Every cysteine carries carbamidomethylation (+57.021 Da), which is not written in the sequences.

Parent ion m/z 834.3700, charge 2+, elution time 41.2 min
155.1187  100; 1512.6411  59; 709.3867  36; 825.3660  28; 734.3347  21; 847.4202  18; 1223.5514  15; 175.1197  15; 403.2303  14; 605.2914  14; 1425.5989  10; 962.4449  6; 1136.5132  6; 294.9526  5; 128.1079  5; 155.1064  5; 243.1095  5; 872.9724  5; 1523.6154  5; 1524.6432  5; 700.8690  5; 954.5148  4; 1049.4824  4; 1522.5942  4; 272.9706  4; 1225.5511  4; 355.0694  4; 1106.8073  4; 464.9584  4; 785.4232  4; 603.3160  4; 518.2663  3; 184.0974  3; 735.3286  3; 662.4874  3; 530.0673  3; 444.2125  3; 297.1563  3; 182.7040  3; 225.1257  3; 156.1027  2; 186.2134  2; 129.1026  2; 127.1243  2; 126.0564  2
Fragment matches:
| m/z | ion |
|---|---|
| 175.1197 | y1 +R |
| 403.2303 | y3 +LD |
| 518.2663 | y4 +D |
| 605.2914 | y5 +S |
| 734.3347 | y6 +E |
| 847.4202 | y7 +I |
| 962.4449 | y8 +D |
| 1049.4824 | y9 +S |
| 1136.5132 | y10 +S |
| 1223.5514 | y11 +S |
| 1425.5989 | y13 +SD |
| 1512.6411 | y14 +S |
| 156.1027 | b1 +(ac)-I |
| 225.1257 | b2-H2O |
| 128.1079 | a1 |
| 825.3660 | precursor-H2O++ |
Candidates, best first:
1. (ac)-ISSDSSSDIESDLDR [99%]
Calculated mass: 1666.7170 Da
Error: +5.1 ppm
Intensity explained: 49%
Protein: Dual specificity protein phosphatase 6 (DUSP6, Q16828)
Measured neutral mass: 1666.725 Da

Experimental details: The biological material was derived from Homo sapiens. Proteins were proteolysed with trypsin. Fragmentation = HCD.